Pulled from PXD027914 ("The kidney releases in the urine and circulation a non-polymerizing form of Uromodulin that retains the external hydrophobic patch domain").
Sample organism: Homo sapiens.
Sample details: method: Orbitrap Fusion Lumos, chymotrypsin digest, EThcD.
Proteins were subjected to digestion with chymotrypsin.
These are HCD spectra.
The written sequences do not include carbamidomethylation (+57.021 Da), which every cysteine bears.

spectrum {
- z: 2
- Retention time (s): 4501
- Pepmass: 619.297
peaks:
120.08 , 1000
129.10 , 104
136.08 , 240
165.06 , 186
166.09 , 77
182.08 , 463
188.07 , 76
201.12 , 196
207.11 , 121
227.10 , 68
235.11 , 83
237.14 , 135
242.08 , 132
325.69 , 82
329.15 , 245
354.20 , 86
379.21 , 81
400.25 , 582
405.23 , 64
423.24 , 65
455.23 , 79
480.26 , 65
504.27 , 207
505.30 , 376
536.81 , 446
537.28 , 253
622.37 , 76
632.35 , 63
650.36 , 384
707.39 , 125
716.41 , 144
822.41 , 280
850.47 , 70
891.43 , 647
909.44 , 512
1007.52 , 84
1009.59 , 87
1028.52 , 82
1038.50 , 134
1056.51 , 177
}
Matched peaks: y1 (182.08) | y2 (329.15) | b2 (237.14) | b4 (423.24) | b5 (480.26) | b6 (537.28) | b7 (650.36) | b7^2 (325.69) | b8 (707.39) | b8^2 (354.20) | b9 (822.41) | b10 (909.44) | b10^2 (455.23) | b11 (1056.51) | b4-H2O (405.23) | b7-H2O (632.35) | b10-H2O (891.43) | b11-H2O (1038.50) | a7 (622.37) | a11 (1028.52) | internal-SF-CO (207.11) | internal-SF (235.11) | immonium F (120.08) | immonium Y (136.08)
Putative peptide: HVSVGGLGDSFY (confidence 99%)
Mods: none
Formula: C56H80N14O18
Precursor neutral mass: 1236.579 Da